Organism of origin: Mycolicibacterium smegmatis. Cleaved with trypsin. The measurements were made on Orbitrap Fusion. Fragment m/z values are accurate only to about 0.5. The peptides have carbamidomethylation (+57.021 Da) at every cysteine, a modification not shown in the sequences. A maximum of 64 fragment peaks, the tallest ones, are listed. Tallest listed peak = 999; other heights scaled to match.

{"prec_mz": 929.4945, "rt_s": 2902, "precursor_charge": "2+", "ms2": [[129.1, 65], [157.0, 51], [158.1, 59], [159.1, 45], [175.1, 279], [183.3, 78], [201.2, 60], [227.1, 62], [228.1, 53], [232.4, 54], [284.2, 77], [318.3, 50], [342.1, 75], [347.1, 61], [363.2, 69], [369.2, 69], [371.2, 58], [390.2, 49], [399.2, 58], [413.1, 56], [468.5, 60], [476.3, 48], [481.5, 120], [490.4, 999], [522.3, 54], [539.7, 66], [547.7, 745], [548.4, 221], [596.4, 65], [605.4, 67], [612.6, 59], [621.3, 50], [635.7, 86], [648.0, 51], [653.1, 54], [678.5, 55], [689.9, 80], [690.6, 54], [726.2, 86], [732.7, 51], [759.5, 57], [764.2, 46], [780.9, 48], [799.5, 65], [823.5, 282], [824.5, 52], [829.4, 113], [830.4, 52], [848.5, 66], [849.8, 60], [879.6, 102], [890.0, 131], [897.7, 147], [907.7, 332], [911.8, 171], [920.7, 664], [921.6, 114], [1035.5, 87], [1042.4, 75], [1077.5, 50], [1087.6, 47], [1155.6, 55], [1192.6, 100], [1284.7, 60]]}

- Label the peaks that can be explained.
  y1 +R at 175.1, y3 +TS at 363.2, y4 +L at 476.3, y7 +PHL at 823.5, y8^2 +R at 490.4, y9^2 +D at 547.7, y10^2 +D at 605.4, y14^2 at 829.4, b2 +VT at 201.2, b9 at 1035.5, y1-NH3 at 158.1, y8-H2O^2 at 481.5, y9-NH3 at 1077.5, y10-NH3 at 1192.6, b3-H2O at 284.2, b4-H2O at 371.2, prec-H2O^2 at 920.7, y7 M+1 at 824.5

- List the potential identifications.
  VTTSFIDDRPHLLTSR 0.99

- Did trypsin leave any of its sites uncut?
  None present.

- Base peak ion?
  m/z 490.4 is y8^2: the last 8 residues (RPHLLTSR), charge 2+.